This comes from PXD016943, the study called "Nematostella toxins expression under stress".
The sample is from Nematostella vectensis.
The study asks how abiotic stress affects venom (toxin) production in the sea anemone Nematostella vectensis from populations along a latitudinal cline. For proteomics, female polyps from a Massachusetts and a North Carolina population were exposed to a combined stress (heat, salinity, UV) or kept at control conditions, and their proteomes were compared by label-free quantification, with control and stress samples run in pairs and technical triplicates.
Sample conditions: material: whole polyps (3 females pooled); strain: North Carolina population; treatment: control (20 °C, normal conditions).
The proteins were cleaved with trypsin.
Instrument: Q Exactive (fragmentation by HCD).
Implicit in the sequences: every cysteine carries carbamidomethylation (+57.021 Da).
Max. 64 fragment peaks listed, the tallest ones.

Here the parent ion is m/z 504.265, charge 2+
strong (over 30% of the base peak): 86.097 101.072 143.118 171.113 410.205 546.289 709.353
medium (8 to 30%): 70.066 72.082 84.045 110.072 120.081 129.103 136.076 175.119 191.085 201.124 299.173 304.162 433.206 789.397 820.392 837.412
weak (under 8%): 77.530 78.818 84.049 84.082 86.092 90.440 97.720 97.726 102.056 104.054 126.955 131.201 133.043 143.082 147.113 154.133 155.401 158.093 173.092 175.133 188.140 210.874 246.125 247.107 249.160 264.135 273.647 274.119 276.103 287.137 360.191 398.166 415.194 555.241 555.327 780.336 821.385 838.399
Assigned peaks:
mz,ion
84.05,imm(E-H2O)
86.10,imm(L/I)
101.07,imm(Q)
102.06,imm(E)
136.08,imm(Y)
143.12,a2
158.09,y1-NH3
171.11,b2
175.12,y1
273.65,y4^2
287.14,y2-NH3
299.17,b3
304.16,y2
410.21,y6-H2O^2
415.19,y3-H2O
433.21,y3
546.29,y4
709.35,y5
820.39,y6-NH3
837.41,y6
Peptide call: GLQYIEER
Chance of being right: 0.99
Next best: none
Molecular formula: C44H70N12O15
Calculated mass: 1006.5084 Da
Bond coverage: 6 of 7
Protein match: (S)-3-amino-2-methylpropionate transaminase (NEMVEDRAFT_v1g227385, A7SPT6)
Residues: 373-380
Species: Nematostella vectensis